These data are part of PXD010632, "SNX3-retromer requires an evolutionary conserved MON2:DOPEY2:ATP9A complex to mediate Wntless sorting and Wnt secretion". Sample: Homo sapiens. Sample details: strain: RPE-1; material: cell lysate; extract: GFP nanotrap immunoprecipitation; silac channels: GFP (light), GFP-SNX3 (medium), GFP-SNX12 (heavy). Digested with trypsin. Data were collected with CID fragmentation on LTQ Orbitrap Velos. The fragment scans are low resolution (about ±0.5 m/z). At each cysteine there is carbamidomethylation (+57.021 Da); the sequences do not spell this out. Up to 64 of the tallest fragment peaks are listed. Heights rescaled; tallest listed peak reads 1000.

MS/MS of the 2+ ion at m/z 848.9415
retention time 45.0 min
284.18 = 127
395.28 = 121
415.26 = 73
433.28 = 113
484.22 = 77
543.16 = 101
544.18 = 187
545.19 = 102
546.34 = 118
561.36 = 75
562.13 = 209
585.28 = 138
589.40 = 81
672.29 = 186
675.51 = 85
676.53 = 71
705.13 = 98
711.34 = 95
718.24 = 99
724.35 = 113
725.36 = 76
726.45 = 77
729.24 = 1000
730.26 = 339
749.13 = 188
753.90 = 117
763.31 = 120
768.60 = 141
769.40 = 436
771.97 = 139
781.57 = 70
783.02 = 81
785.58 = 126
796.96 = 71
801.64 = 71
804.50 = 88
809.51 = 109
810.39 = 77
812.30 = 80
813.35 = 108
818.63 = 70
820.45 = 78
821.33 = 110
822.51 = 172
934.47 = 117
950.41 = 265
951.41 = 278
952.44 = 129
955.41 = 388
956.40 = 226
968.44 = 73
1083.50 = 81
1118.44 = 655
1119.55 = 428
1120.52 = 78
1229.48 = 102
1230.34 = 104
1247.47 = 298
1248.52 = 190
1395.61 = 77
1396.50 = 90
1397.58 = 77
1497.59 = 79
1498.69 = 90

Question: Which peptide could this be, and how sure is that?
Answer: QANK(+8)EYLLGSTAEEK(+8)
Chance of being right: 99%

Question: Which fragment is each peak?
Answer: 284.18 -> y2 | 433.28 -> b4-NH3 | 484.22 -> y4 | 561.36 -> b5-H2O | 562.13 -> b5-NH3 | 585.28 -> y5 | 672.29 -> y6 | 711.34 -> y7-H2O | 724.35 -> b6-H2O | 729.24 -> y7 | 730.26 -> y7 isotope | 771.97 -> b14++ | 950.41 -> b8-H2O | 951.41 -> b8-NH3 | 952.44 -> b8-NH3 isotope | 955.41 -> y9 | 956.40 -> y9 isotope | 968.44 -> b8 | 1118.44 -> y10 | 1119.55 -> y10 isotope | 1229.48 -> y11-H2O | 1247.47 -> y11 | 1248.52 -> y11 isotope | 1395.61 -> b13-H2O | 1396.50 -> b13-NH3 | 1397.58 -> b13-NH3 isotope | 1497.59 -> y13 | 1498.69 -> y13 isotope

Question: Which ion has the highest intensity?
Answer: At m/z 729.24: y7, corresponding to the last 7 residues (GSTAEEK), charge 1+.

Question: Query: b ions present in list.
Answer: b8 and b14.

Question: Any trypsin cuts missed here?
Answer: Count: 0.